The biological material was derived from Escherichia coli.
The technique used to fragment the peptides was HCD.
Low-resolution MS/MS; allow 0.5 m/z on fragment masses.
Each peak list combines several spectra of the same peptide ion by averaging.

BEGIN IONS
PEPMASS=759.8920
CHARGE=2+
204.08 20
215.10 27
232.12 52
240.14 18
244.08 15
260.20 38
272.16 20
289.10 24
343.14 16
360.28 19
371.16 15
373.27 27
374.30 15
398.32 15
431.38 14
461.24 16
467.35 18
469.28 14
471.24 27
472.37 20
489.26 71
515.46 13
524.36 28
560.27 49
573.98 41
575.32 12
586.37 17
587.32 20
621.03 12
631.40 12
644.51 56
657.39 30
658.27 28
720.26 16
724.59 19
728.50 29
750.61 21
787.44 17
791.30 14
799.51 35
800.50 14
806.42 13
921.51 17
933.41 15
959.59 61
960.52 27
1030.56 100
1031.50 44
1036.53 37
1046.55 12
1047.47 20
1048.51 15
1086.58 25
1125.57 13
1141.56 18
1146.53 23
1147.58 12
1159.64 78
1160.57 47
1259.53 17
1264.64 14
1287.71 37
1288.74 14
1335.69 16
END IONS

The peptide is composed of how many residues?
Length: 14 residues.

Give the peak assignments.
y2 = 260.20, y3 = 373.27, y4 = 472.37, y5 = 586.37, y6 = 657.39, y7 = 728.50, y8 = 799.51, y9 = 959.59, y10 = 1030.56, y11 = 1159.64, y12 = 1287.71, y12^2+ = 644.51, y13^2+ = 724.59, b2 = 232.12, b3 = 360.28, b4 = 489.26, b5 = 560.27, b6 = 720.26, b7 = 791.30, b9 = 933.41, b9^2+ = 467.35, b10 = 1047.47, b10^2+ = 524.36, b11 = 1146.53, b11^2+ = 573.98, b12 = 1259.53, b3-NH3 = 343.14, b4-H2O = 471.24, a2 = 204.08, a4 = 461.24, y8 M+1 = 800.50, y9 M+1 = 960.52, y10 M+1 = 1031.50, b10 M+1 = 1048.51, b11 M+1 = 1147.58, y11 M+1 = 1160.57, y12 M+1 = 1288.74

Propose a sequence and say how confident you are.
AC[+57.0215]KEAC[+57.0215]AAANVLLK
Assignment confidence: 99%
Next best: none close

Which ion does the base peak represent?
For m/z 1030.56, the assignment is y10: the last 10 residues (ACAAANVLLK), charge 1+.

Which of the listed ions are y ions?
y2, y3, y4, y5, y6, y7, y8, y9, y10, y11, y12 and y13.

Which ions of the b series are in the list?
b2, b3, b4, b5, b6, b7, b9, b10, b11 and b12.